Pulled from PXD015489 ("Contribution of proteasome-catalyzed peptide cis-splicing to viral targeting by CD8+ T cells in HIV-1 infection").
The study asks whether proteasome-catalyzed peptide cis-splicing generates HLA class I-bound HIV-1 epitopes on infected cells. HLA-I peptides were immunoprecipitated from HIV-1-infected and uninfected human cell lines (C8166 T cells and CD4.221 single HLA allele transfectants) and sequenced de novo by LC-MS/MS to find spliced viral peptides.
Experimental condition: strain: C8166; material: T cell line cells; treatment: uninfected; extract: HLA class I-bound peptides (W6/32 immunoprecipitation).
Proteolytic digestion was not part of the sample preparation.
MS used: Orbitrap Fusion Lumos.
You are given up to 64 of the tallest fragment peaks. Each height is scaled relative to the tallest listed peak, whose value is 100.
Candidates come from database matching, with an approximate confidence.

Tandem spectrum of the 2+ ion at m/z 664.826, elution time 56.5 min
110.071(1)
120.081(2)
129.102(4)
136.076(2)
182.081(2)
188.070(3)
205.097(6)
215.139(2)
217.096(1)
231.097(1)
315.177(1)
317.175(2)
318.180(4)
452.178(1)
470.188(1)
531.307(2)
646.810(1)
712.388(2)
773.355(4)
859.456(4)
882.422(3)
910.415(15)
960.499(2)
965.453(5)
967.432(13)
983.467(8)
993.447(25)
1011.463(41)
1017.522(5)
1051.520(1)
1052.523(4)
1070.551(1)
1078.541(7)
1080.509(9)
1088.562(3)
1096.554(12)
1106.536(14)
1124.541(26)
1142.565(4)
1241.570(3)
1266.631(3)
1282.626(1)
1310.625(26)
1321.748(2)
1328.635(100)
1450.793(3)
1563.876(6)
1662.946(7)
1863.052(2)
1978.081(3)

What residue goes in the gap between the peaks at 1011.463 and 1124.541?
Between the peaks lies a gap of 113.078, matching leucine or isoleucine (L/I), for which the residue mass is 113.084.

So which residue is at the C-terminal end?
Tryptophan, i.e. W.

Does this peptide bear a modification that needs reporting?
Yes. Present: cyclisation to pyroglutamate on the N-terminus.

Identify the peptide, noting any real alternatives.
(pyro)-QEAGTFRHTLW 99%

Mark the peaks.
precursor 1328.635; b9 1011.463; b10 1124.541; b9-H2O 993.447; b8 910.415; b10-H2O 1106.536; a10 1096.554; a9 983.467; y1 205.097; y8 1017.522; y2 318.180; y6 859.456; b7 773.355; a8 882.422; y9 1088.562; y5 712.388; y7 960.499; immonium F 120.081; b5 470.188; y9-H2O 1070.551; b5-H2O 452.178; immonium H 110.071

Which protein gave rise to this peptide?
E3 ubiquitin-protein ligase RNF213 (RNF213, Q63HN8), residues 3615 to 3625.

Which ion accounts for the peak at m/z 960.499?
Identity of m/z 960.499: y7 - the last 7 residues (TFRHTLW), charge 1+.

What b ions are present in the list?
b5, b7, b8, b9 and b10.

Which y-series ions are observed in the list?
y1, y2, y5, y6, y7, y8 and y9.